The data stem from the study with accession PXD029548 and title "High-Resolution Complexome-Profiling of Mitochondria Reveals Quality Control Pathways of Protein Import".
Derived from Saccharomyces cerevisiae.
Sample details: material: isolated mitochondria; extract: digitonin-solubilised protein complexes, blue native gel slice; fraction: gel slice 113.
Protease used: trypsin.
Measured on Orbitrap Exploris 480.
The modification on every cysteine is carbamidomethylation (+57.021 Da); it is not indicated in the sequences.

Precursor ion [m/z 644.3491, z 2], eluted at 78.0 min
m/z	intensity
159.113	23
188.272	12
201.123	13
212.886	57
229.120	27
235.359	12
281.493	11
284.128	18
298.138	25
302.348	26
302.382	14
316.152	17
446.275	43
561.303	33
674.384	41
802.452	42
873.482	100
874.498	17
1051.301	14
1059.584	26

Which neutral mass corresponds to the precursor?
The expression (m/z − 1.00728) × 2 evaluates to 1286.684 Da.

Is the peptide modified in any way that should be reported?
No.

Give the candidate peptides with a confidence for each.
LDSVAQLDASLR
Est. probability: 0.99

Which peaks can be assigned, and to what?
446.275 = y4 | 561.303 = y5 | 674.384 = y6 | 802.452 = y7 | 873.482 = y8 | 1059.584 = y10 | 229.120 = b2 | 316.152 = b3 | 298.138 = b3-H2O | 201.123 = a2

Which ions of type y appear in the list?
y4, y5, y6, y7, y8 and y10.

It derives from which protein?
Small ribosomal subunit protein uS4m (NAM9, P27929), residues 73 to 84.

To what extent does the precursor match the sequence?
Referenced to the computed m/z of 644.3488, the error is +0.5 ppm.